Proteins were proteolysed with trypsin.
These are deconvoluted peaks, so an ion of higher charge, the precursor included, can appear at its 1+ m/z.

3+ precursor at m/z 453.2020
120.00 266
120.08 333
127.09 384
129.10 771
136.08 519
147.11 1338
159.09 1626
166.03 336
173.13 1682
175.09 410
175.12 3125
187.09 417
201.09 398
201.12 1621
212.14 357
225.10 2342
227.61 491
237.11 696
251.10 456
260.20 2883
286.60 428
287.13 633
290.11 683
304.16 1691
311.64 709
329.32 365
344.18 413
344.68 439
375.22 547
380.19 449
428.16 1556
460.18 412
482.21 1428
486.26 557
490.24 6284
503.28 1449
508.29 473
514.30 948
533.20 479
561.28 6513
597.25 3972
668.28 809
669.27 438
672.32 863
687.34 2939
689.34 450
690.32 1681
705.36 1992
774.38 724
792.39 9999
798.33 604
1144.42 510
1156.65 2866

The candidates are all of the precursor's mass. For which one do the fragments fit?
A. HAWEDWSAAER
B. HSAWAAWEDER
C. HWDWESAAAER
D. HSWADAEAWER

(D)
The counts of b and y ions that match are 3 for A, 4 for B, 2 for C and 9 for D.

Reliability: confident, 99%
Matched peaks: 159.09 [imm. W] | 175.12 [y1] | 201.09 [int AE] | 225.10 [b2] | 237.11 [y3-17^2] | 287.13 [y2-17] | 304.16 [y2] | 482.21 [b4] | 490.24 [y3] | 561.28 [y4] | 597.25 [b5] | 668.28 [b6] | 672.32 [y5-18] | 690.32 [y5]